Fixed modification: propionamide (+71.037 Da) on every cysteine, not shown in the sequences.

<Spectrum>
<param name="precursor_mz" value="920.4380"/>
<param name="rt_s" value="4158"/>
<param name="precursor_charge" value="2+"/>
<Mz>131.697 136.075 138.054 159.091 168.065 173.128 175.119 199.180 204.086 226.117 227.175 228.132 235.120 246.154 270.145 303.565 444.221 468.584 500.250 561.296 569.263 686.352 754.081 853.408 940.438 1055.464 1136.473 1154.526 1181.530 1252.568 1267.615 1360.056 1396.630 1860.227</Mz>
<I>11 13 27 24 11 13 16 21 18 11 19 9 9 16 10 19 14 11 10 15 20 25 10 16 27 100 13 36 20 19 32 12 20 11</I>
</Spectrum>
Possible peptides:
  VSAWELVN(deam)SEYVSEAR: confident, 99%
Monoisotopic mass: 1838.8687 Da
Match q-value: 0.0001
Protein match: Epiplakin 1 (EPPK1, A0A3Q1LMV9)
Position in protein: 831-846
Neutral mass: 1838.861 Da
Residues whose order the peaks leave open: V1-W4, E10-Y11, V12-E14
Annotated peaks: 136.08 Imm-Y, 159.09 Imm-W, 175.12 y1, 246.15 y2, 444.22 b4, 500.25 internal AWEL, 561.30 y5, 569.26 y10-NH3++, 686.35 b6, 853.41 y7, 940.44 y8, 1055.46 y9, 1154.53 y10, 1267.62 y11

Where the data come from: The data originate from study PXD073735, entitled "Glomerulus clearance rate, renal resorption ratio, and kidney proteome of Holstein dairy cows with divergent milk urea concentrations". This sample is of Bos taurus origin. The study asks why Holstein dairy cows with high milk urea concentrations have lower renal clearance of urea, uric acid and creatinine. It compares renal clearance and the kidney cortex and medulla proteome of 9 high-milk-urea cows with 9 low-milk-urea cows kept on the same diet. Experimental condition: strain: German Holstein; material: kidney cortex and medulla; medium: total mixed ration, 15% crude protein. Proteins were proteolysed with trypsin. The mass spectrometer used for acquisition was Q Exactive HF.